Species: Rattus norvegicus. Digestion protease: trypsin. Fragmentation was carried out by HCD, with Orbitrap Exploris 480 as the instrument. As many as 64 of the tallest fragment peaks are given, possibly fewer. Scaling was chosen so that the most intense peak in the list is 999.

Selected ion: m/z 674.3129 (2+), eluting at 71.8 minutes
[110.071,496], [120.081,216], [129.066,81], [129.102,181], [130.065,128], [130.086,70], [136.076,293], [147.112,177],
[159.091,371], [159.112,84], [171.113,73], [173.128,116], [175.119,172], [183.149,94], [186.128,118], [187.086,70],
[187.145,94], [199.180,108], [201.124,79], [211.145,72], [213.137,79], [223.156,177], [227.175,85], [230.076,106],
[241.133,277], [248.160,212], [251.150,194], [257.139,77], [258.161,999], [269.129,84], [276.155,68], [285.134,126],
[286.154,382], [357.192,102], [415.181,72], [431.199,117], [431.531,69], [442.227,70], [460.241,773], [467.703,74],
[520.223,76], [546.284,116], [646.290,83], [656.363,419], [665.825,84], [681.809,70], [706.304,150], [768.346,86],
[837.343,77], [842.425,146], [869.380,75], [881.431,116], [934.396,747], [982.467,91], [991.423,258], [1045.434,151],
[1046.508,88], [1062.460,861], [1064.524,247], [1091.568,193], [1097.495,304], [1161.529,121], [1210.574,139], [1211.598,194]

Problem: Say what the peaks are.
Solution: 258.161: a2, 1062.460: y10, 460.241: y4, 656.363: y6, 286.154: b2, 159.091: Imm-W, 991.423: y9, 248.160: y2, 129.102: y1-H2O, 147.112: y1, 1045.434: y10-NH3, 842.425: y8, 1161.529: y11, 357.192: b3, 171.113: int. VA, 442.227: y4-H2O, 130.086: y1-NH3

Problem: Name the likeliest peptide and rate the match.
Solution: WVAC[Methylthio]GEPVPDTK
Confidence: 0.99
Apparently also in the isolation window: DGIEPMWEDEK/2 at m/z 674.79, with 276.155: y2, 415.181: b4, 520.223: y4, 706.304: y5, 837.343: y6, 934.396: y7